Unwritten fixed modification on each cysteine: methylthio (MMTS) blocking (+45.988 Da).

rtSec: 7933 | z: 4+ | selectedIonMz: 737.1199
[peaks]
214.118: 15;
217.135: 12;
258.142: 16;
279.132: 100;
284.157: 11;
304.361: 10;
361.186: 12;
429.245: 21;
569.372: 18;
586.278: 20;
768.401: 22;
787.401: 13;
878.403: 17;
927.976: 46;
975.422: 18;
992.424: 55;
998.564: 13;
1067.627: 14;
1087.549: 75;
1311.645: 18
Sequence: NDKLDYENVPSVIFSHPEAGSIGISEK
Posterior probability: 60%
Neutral mass: 2944.450 Da
Peaks accounted for:
int NV: 214.12
y2-H2O: 258.14
int VPS: 284.16
b5: 586.28
y18^2: 927.98
b8: 992.42
y11: 1087.55
y13: 1311.65

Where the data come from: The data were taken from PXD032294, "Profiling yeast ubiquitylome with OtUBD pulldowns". The sample was obtained from Saccharomyces cerevisiae. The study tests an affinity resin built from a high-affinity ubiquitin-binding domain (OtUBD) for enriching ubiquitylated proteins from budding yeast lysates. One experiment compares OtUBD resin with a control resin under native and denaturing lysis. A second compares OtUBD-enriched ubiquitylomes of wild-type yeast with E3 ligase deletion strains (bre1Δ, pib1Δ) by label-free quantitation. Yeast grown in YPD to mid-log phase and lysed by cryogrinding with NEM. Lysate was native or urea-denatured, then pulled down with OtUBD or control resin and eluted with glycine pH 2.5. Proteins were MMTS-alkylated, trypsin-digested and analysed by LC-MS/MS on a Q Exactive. Recorded for this sample: material: whole cell lysate, affinity pulldown eluate; medium: YPD; time: mid-exponential phase. Proteolysis was carried out with trypsin. Recorded on Q Exactive.